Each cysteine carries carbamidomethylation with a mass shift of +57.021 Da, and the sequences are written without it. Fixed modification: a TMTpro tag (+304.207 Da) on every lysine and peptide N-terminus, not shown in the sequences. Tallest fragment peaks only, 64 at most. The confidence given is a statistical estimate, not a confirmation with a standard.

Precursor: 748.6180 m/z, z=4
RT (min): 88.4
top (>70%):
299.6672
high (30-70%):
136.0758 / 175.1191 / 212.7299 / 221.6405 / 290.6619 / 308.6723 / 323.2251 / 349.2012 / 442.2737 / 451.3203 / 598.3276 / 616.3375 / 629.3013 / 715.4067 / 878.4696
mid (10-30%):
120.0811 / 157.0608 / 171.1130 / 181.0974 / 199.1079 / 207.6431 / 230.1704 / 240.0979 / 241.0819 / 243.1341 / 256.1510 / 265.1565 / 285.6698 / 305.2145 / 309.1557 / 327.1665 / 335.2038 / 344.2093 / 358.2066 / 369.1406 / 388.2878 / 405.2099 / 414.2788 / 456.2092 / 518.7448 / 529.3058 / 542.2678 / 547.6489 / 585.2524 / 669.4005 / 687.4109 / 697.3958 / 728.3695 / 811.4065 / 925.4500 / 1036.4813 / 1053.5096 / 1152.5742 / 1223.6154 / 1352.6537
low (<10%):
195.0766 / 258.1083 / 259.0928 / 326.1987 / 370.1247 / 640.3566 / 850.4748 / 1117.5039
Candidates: {"HSSVYPTQEELEAVQNM[Oxidation]VSHTER": "99%"}
Modified residues: oxidation on M17 | Elemental formula: C120[13C]7H200N34[15N]2O45S | Theoretical neutral mass: 2990.4365 Da | Intensity explained: 73% | Bonds covered: 11 of 22 | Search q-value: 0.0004 | Source protein: Interleukin enhancer-binding factor 3 (Ilf3, Q9Z1X4) | Position in protein: 18-40 | Taxon: Mus musculus | Precursor neutral mass: 2990.443 Da
Explained peaks:
- y1, 175.12
- y3, 405.21
- y4, 542.27
- y5, 629.30
- y6, 728.37
- y9, 1117.50
- b1, 442.27
- b1^2, 221.64
- b2, 529.31
- b2^2, 265.16
- b3, 616.34
- b3^2, 308.67
- b4, 715.41
- b4^2, 358.21
- b5, 878.47
- y7-CH4SO, 811.41
- y8-CH4SO, 925.45
- y9-CH4SO, 1053.51
- y10-CH4SO, 1152.57
- y11-CH4SO, 1223.62
- y12-CH4SO, 1352.65
- b2-H2O^2, 256.15
- b3-H2O, 598.33
- b3-H2O^2, 299.67
- b4-H2O, 697.40
- b4-H2O^2, 349.20
- a1, 414.28
- a4, 687.41
- a5, 850.47
- int(AV), 171.11
- int(PT-H2O), 181.10
- int(PT), 199.11
- int(QE-H2O), 240.10
- int(EE-H2O), 241.08
- int(EL), 243.13
- int(QE), 258.11
- int(EE), 259.09
- int(PTQ-H2O), 309.16
- int(PTQ), 327.17
- int(PTQE), 456.21
- int(PTQEE), 585.25
- imm Y, 136.08
- intact tag, 305.21

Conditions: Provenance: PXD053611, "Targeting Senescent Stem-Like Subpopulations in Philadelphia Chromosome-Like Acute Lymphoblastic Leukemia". Source species: Mus musculus. Sample conditions: run type: fraction series; material: leukemia cells from xenograft; health: CRLF2-rearranged Ph-like B-cell acute lymphoblastic leukemia; treatment: ruxolitinib in vivo; extract: TiO2 phosphopeptide enrichment; mixed channels: ruxolitinib 0, 3, 7, 28, 56 days in two xenograft models; fraction: 16. For digestion, trypsin was used. The spectra come from Q Exactive HF, and fragmentation was by HCD.